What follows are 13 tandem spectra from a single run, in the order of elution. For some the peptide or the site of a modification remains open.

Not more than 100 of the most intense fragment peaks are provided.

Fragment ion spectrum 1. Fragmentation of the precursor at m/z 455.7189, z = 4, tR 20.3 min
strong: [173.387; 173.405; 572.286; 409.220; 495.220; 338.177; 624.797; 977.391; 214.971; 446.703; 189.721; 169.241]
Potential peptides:
- AAHEQVM[+15.9949]HSLQYAYR, 60%
Interpreted peaks: y2 +YR = 338.177; y3 +A = 409.220; y4 +Y = 572.286; b11 2+ = 624.797; b9-H2O 2+ = 495.220

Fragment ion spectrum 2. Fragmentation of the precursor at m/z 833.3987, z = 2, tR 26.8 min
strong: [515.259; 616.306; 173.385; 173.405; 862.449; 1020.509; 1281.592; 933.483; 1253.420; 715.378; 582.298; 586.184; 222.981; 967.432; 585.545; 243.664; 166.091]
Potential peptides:
- GVVENM[+15.9949]SAFVTPGGER, 90%
Precursor error: +0.0 ppm
Matched intensity: 57%
Bonds covered: 7 of 15
Species: Ferrimicrobium acidiphilum
Interpreted peaks: y5 = 515.259; y6 +T = 616.306; y7 +V = 715.378; y8 +F = 862.449; y9 +A = 933.483; y10 +S = 1020.509; y12 +NM[+15.9949] = 1281.592

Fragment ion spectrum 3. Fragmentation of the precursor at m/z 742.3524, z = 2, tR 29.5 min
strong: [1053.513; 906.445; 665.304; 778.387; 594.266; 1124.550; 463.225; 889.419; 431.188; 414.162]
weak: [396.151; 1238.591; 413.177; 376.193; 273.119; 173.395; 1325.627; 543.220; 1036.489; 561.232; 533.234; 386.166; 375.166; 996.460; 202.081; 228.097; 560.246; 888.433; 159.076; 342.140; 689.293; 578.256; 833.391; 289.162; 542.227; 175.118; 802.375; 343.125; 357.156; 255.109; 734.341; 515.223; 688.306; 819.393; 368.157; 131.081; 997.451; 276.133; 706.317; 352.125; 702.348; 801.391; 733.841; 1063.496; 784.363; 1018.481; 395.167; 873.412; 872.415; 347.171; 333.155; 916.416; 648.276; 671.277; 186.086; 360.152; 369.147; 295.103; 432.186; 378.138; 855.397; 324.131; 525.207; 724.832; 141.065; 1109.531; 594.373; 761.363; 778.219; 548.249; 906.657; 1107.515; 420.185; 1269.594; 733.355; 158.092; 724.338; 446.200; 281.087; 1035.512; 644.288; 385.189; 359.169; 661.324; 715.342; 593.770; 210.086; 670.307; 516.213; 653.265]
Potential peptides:
- GTSNAFQLAMSSNR, 99%
Precursor error: +1.2 ppm
Matched intensity: 82%
Bonds covered: 12 of 13
Species: Ferrimicrobium acidiphilum
Interpreted peaks: y1 +R = 175.118; y2 +N = 289.162; y3 +S = 376.193; y4 +S = 463.225; y5 +M = 594.266; y6 +A = 665.304; y7 +L = 778.387; y8 +Q = 906.445; y9 +F = 1053.513; y10 +A = 1124.550; y11 +N = 1238.591; y12 +S = 1325.627; b2 +GT = 159.076; b4 +SN = 360.152; b5 +A = 431.188; b6 +F = 578.256; b7 +Q = 706.317; b8 +L = 819.393; y1-NH3 = 158.092; y3-NH3 = 359.169; y4-NH3 = 446.200; y6-NH3 = 648.276; y7-NH3 = 761.363; y8-H2O = 888.433; y8-NH3 = 889.419; y9-H2O = 1035.512; y9-NH3 = 1036.489; y10-NH3 = 1107.515; b2-H2O = 141.065; b3-H2O = 228.097; b4-H2O = 342.140; b4-NH3 = 343.125; b5-H2O = 413.177; b5-NH3 = 414.162; b6-H2O = 560.246; b6-NH3 = 561.232; b7-H2O = 688.306; b7-NH3 = 689.293; b8-H2O = 801.391; b8-NH3 = 802.375; b9-NH3 = 873.412; a2 = 131.081; precursor-NH3 2+ = 733.841; internal NA = 186.086; internal SN = 202.081; internal SNA-H2O = 255.109; internal SNA = 273.119; internal FQ = 276.133; internal NAF = 333.155; internal AFQ = 347.171; internal SNAF = 420.185; precursor-NH3 2+ M+1 = 734.341

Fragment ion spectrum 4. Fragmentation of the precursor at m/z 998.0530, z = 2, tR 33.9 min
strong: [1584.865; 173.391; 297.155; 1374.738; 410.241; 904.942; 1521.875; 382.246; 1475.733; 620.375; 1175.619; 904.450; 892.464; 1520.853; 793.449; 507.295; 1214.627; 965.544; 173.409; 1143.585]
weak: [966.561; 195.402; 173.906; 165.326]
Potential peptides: no peptide assigned

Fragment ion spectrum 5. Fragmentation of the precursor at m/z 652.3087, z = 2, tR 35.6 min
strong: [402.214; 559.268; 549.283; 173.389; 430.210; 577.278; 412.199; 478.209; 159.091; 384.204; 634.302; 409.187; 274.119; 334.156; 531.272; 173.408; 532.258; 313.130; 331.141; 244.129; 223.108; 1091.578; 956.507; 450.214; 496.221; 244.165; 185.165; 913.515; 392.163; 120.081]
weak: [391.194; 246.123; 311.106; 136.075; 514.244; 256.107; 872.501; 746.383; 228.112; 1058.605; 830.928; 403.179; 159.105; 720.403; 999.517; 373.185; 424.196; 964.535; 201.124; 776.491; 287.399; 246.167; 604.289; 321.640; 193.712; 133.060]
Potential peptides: not identified

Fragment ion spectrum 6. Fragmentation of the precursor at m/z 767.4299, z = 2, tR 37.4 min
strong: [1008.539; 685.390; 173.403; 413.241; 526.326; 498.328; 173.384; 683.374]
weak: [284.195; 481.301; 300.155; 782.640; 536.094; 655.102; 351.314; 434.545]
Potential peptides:
- IIDALVTLAQEKGY, 60%
Interpreted peaks: y9 = 1008.539; b4 = 413.241; b5 +L = 526.326; a5 = 498.328; internal ALV = 284.195; internal IDA = 300.155

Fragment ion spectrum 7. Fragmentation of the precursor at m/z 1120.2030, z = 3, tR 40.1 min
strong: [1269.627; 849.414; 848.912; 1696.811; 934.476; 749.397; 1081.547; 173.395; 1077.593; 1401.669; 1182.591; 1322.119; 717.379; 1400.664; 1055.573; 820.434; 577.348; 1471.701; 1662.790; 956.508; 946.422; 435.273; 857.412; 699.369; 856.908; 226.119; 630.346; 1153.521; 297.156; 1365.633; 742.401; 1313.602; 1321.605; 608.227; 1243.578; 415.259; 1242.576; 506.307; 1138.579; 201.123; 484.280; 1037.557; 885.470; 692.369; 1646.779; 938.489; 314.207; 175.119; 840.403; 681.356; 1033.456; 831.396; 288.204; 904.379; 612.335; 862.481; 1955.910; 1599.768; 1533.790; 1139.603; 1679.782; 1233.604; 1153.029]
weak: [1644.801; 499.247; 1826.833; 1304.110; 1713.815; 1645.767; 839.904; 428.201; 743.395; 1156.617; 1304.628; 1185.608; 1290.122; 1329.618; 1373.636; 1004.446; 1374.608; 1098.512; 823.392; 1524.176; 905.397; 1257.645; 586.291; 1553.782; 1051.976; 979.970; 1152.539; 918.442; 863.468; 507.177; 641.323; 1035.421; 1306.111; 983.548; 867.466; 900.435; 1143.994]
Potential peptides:
- SLITSGASPAAVTTM[+15.9949]EEPQAMSTFNAGDAAFLR, 99%
Precursor error: +0.4 ppm
Matched intensity: 65%
Bonds covered: 25 of 32
Species: Ferrimicrobium acidiphilum
Interpreted peaks: y1 +R = 175.119; y2 +L = 288.204; y3 +F = 435.273; y4 +A = 506.307; y5 +A = 577.348; y6 +D = 692.369; y7 +G = 749.397; y8 +A = 820.434; y9 +N = 934.476; y10 +F = 1081.547; y11 +T = 1182.591; y12 +S = 1269.627; y13 +M = 1400.664; y14 +A = 1471.701; y15 +Q = 1599.768; y16 +P = 1696.811; y16 2+ = 848.912; y25 2+ = 1321.605; b2 +SL = 201.123; b3 +I = 314.207; b4 +T = 415.259; b7 +SGA = 630.346; b8 +S = 717.379; b10 +PA = 885.470; b11 +A = 956.508; b12 +V = 1055.573; b13 +T = 1156.617; b17 = 1662.790; y16-NH3 = 1679.782; y16-H2O 2+ = 839.904; y16-NH3 2+ = 840.403; y21-NH3 2+ = 1143.994; b5-H2O = 484.280; b7-H2O = 612.335; b8-H2O = 699.369; b10-H2O = 867.466; b11-H2O = 938.489; b12-H2O = 1037.557; b17-H2O = 1644.801; internal PQ = 226.119; internal PQA = 297.156; internal PQAM = 428.201; internal TM[+15.9949]EE = 507.177; y16 2+ M+1 = 849.414; y13 M+1 = 1401.669

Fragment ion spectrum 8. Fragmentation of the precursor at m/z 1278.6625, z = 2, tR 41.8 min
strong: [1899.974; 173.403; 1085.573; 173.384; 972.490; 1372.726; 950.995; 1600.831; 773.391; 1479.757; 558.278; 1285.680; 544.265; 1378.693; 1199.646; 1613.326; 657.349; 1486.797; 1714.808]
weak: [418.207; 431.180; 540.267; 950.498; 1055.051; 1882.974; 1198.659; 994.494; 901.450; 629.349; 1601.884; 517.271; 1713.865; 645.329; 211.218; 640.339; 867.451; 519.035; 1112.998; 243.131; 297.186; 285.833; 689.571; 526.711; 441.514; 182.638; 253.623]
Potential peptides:
- ELLSDVPTTDLSSILAQQQVQDR, 99%
Precursor error: +1.0 ppm
Matched intensity: 55%
Bonds covered: 14 of 22
Species: Ferrimicrobium acidiphilum
Interpreted peaks: y3 +QDR = 418.207; y4 +V = 517.271; y5 +Q = 645.329; y6 +Q = 773.391; y7 +Q = 901.450; y8 +A = 972.490; y9 +L = 1085.573; y10 +I = 1198.659; y11 +S = 1285.680; y12 +S = 1372.726; y14 +DL = 1600.831; y17 +PTT = 1899.974; y17 2+ = 950.498; b2 +EL = 243.131; b5 +LSD = 558.278; b6 +V = 657.349; y17-NH3 = 1882.974; b5-H2O = 540.267; a6 = 629.349; y17 2+ M+1 = 950.995

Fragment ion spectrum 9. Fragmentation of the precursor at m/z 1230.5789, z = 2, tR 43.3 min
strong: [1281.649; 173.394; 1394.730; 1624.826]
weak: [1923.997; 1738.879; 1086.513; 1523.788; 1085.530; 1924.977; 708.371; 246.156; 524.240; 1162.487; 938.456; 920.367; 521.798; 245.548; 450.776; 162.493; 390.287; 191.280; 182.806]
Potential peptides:
- SMGNFGQNTEIPVFTEALYDAR, 90%
Precursor error: +0.2 ppm
Matched intensity: 60%
Bonds covered: 10 of 21
Species: Ferrimicrobium acidiphilum
Interpreted peaks: y2 +AR = 246.156; y4 +YD = 524.240; y6 +AL = 708.371; y8 +TE = 938.456; y9 +F = 1085.530; y11 +PV = 1281.649; y12 +I = 1394.730; y13 +E = 1523.788; y14 +T = 1624.826; y15 +N = 1738.879; b9-NH3 = 920.367; b11-NH3 = 1162.487

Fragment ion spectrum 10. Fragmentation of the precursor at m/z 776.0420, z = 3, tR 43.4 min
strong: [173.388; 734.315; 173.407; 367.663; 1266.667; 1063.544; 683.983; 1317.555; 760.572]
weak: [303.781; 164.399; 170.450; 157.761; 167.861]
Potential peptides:
- AAGLPIVMGLEVDYYPEAM[+15.9949]DR, 60%
Interpreted peaks: y6 = 734.315; y6 2+ = 367.663; b13 = 1266.667

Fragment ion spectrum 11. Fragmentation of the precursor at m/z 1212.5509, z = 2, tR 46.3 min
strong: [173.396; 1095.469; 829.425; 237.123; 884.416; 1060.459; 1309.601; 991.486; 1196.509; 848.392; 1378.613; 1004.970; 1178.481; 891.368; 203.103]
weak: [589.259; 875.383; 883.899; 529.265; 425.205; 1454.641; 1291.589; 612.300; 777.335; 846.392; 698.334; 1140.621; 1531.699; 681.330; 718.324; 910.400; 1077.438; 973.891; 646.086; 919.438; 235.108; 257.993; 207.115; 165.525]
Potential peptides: unknown

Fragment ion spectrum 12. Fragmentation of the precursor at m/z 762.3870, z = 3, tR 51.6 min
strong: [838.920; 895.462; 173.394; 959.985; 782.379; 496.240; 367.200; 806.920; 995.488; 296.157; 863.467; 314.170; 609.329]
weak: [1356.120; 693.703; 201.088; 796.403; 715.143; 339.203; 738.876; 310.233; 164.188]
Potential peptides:
- [-17.0265]-QALAEIISQVEALDM[+15.9949]DEVRR, 90%
Precursor error: +1.0 ppm
Matched intensity: 79%
Bonds covered: 5 of 19
Species: Ferrimicrobium acidiphilum
Interpreted peaks: y13 2+ = 782.379; y14 2+ +I = 838.920; y15 2+ +I = 895.462; y16 2+ +E = 959.985; y17 2+ +A = 995.488; b3 +[-17.0265]-QAL = 296.157; b4 +A = 367.200; b5 +E = 496.240; b6 +I = 609.329; y14-CH4SO 2+ = 806.920; y15-CH4SO 2+ = 863.467; a4 = 339.203; internal AE = 201.088; internal LAE = 314.170

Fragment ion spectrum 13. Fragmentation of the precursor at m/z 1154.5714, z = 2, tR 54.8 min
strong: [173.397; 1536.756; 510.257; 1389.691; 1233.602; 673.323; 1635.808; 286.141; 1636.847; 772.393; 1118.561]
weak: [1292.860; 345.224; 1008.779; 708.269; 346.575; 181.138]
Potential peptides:
- [-17.0265]-QLLGDYVFGVDEDTLESVVAR, 90%
Precursor error: +0.5 ppm
Matched intensity: 67%
Bonds covered: 7 of 20
Species: Ferrimicrobium acidiphilum
Interpreted peaks: y3 +VAR = 345.224; y10 = 1118.561; y11 +D = 1233.602; y13 +GV = 1389.691; y14 +F = 1536.756; y15 +V = 1635.808; b5 = 510.257; b6 +Y = 673.323; b7 +V = 772.393; internal LGD = 286.141

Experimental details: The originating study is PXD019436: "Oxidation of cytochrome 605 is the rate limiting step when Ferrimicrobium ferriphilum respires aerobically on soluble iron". This sample is of Ferrimicrobium acidiphilum DSM 19497 origin. The sample: run type: fraction series; strain: DSM 19497; material: cells; fraction: basic reverse phase fraction 11. The digest was prepared with trypsin. The instrument was Orbitrap Fusion, and the fragmentation method was HCD.